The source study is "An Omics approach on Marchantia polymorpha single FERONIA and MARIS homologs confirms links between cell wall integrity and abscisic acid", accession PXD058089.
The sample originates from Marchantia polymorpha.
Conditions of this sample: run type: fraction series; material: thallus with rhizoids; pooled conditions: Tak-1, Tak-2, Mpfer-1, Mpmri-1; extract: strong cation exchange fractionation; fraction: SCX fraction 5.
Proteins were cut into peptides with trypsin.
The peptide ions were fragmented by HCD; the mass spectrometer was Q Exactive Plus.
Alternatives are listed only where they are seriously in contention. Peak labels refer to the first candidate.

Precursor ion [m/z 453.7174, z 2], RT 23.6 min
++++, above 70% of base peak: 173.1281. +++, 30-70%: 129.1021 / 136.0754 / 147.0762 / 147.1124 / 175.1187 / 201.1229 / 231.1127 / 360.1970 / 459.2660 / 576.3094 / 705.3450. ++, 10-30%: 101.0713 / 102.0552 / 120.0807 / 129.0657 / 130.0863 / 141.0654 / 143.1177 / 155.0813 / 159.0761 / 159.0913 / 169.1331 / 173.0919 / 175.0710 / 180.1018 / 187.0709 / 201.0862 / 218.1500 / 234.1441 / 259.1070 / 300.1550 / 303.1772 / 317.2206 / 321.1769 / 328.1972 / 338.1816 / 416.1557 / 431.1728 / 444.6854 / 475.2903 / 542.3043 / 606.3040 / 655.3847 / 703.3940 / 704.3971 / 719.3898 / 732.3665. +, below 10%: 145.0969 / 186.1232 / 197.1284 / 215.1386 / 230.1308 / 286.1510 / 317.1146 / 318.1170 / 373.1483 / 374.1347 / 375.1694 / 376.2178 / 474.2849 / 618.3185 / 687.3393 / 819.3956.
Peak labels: 147.1124 y1+ +K | 218.1500 y2+ +A | 317.2206 y3+ +V | 618.3185 y5+ +DW | 732.3665 y6+ +N | 819.3956 y7+ +S | 175.0710 b2+ +SS | 129.1021 y1-H2O+ | 130.0863 y1-NH3+ | 201.1229 y2-NH3+ | 147.0762 a2+ | 159.0913 imm. W
Peptide: SSNDWVAK, 0.99
Elemental formula: C39H59N11O14
Calculated mass: 905.4243 Da
Precursor mass error: -4.5 ppm
Explained intensity: 22%
Bond coverage: 6 of 7
Neutral mass: 905.420 Da
Stretches of unproven order: D4-W5